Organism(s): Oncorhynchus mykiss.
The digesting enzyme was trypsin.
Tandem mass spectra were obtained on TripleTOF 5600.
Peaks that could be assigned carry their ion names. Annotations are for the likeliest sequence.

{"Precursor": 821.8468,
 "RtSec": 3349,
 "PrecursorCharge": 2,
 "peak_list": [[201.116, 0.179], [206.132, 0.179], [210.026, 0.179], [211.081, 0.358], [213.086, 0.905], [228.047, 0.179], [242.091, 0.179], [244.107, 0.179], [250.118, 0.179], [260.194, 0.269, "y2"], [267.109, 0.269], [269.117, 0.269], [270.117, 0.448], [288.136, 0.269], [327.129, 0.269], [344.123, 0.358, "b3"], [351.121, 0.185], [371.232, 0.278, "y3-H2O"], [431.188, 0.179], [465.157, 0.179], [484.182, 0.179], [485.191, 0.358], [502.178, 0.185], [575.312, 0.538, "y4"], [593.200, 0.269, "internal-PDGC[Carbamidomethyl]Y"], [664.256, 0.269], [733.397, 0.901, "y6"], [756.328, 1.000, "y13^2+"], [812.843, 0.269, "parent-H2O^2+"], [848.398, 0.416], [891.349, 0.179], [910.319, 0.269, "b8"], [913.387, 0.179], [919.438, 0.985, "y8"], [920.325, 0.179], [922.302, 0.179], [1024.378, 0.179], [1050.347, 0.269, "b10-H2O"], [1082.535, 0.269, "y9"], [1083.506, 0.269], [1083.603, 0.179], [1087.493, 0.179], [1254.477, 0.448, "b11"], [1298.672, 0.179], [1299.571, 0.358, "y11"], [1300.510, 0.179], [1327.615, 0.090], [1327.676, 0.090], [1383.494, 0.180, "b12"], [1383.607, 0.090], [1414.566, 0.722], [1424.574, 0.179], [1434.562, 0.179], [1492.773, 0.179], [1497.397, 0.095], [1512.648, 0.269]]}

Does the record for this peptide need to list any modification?
Yes. What should be reported: carbamidomethylation on C5.

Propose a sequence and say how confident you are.
MPDGC[Carbamidomethyl]YADGTWELK - 0.99

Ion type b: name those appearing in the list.
b3, b8, b11 and b12.

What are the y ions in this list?
y2, y4, y6, y8, y9, y11 and y13.